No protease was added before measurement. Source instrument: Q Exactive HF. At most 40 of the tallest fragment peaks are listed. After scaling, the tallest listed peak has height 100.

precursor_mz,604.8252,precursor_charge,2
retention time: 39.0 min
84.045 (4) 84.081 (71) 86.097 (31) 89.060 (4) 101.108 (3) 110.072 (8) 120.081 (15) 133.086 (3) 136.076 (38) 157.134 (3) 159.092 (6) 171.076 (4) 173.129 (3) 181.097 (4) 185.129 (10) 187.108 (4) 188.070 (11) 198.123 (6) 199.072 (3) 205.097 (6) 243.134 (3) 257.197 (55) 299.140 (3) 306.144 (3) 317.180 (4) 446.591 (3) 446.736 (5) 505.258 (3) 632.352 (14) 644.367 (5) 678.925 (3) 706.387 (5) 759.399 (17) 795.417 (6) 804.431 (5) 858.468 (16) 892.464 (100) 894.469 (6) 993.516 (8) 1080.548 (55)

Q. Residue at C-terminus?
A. Tryptophan, W.

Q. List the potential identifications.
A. KSTPYTAVRW, probability 0.99

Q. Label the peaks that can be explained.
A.
- 205.10: y1
- 632.35: y5
- 795.42: y6
- 892.46: y7
- 446.74: y7(2+)
- 993.52: y8
- 1080.55: y9
- 317.18: b3
- 198.12: b2-18
- 101.11: a1
- 84.08: imm K-17
- 136.08: imm Y
- 159.09: imm W

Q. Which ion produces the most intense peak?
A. The peak at m/z 892.464 is y7: the last 7 residues (PYTAVRW), charge 1+.

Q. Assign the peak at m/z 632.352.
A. The peak at m/z 632.352 is assigned to y5, which represents the last 5 residues (TAVRW), charge 1+.

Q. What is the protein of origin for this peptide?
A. Protein RER1 (RER1, O15258), residues 35 to 44.

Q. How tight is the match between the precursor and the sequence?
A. Expected m/z 604.8248; deviation +0.7 ppm.